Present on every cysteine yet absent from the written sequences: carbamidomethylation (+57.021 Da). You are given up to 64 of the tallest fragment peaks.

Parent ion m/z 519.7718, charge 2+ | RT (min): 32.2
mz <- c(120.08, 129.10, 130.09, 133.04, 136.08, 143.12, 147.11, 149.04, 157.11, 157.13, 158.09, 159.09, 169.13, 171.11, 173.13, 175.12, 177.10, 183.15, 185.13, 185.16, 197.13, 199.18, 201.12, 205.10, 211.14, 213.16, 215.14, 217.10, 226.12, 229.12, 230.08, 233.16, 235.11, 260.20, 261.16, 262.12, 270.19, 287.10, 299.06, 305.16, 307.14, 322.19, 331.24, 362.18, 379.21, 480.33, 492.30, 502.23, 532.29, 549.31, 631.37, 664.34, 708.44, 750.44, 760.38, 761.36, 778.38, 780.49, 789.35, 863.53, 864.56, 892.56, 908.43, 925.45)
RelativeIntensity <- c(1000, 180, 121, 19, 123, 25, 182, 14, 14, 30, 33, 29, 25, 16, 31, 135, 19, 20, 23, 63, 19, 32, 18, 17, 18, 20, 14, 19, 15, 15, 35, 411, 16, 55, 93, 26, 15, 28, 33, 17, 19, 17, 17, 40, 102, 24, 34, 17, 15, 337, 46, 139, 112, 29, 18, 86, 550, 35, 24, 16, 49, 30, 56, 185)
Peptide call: LFNDGLGFR (prob. 0.99)
PTMs: none
Chemical formula: C48H71N13O13
Calculated monoisotopic mass: 1037.5294 Da
Mass error: -0.4 ppm
Bond coverage: 8 of 8
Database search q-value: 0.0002
Residues the ladder does not order: none
Peak identities: 120.08 (imm F), 143.12 (int GL-CO), 157.11 (y1-H2O+), 158.09 (y1-NH3+), 171.11 (int GL), 175.12 (y1+), 177.10 (int GF-CO), 205.10 (int GF), 230.08 (int ND), 233.16 (a2+), 261.16 (b2+), 262.12 (int FN), 287.10 (int NDG), 305.16 (y2-NH3+), 322.19 (y2+), 362.18 (y3-NH3+), 379.21 (y3+), 492.30 (y4+), 532.29 (y5-NH3+), 549.31 (y5+), 664.34 (y6+), 760.38 (y7-H2O+), 761.36 (y7-NH3+), 778.38 (y7+), 908.43 (y8-NH3+), 925.45 (y8+)

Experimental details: The digestion used trypsin. Precursors were fragmented using HCD; instrument: Q Exactive HF.